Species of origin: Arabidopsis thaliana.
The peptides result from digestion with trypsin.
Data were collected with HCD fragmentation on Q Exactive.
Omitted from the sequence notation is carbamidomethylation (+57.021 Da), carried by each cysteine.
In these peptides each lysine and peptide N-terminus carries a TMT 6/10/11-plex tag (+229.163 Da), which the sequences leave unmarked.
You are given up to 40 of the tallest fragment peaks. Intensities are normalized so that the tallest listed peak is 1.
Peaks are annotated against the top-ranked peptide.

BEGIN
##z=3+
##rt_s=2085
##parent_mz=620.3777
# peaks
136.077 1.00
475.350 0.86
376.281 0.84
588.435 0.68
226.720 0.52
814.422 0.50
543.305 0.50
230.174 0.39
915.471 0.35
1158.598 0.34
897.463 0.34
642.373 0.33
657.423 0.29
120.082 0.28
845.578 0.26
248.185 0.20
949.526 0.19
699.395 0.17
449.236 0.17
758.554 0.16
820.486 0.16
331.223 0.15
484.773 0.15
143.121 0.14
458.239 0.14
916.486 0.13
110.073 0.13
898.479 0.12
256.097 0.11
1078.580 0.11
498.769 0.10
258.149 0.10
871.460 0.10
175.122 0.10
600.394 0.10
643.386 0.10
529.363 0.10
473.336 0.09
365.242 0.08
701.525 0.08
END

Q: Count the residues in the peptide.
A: 14 residues in total.

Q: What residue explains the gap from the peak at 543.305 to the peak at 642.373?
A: Delta = 99.068; match: valine (V) (residue mass 99.068).

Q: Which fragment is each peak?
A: 376.281 [y1 +K] | 475.350 [y2 +V] | 588.435 [y3 +L] | 701.525 [y4 +I] | 845.578 [y6 +SG] | 331.223 [b1 +T] | 543.305 [b3 +PD] | 642.373 [b4 +V] | 699.395 [b5 +G] | 814.422 [b6 +D] | 915.471 [b7 +T] | 1158.598 [b10 +VSG] | 897.463 [b7-H2O] | 258.149 [SGI internal] | 230.174 [cleaved tag] | 643.386 [b4 isotope] | 898.479 [b7-H2O isotope] | 916.486 [b7 isotope]

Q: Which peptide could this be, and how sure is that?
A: TPDVGDTVSGILVK, 0.99